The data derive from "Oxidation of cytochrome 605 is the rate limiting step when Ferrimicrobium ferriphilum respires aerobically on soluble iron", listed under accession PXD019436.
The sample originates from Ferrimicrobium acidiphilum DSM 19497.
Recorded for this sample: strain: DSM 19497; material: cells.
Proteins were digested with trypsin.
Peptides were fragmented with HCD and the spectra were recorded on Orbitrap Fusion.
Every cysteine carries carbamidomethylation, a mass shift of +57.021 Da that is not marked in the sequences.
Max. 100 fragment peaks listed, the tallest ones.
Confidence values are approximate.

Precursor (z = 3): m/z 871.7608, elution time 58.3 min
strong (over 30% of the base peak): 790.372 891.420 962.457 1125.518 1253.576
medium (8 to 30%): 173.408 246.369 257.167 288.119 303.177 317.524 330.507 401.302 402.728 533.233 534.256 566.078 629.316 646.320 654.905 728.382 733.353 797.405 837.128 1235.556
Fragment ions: y2 +QR (303.18) | y4 +DD (533.23) | y5 +I (646.32) | y6 +S (733.35) | y7 +G (790.37) | y8 +T (891.42) | y9 +A (962.46) | y10 +Y (1125.52) | y12 +GA (1253.58) | b3 +GET (288.12) | b6 +LDL (629.32) | b7 +V (728.38) | y12-H2O (1235.56) | b8-H2O (797.41)
Rank 1: GETLDLVSVFEAVGAYATGSIDDQR - 99%
Modifications: none; Calculated monoisotopic mass: 2612.2606 Da; Explained intensity: 79%; Protein match: Dihydroxy-acid dehydratase (ilvD, A0A0D8FWM1); Location: 160-184; Taxon: Ferrimicrobium acidiphilum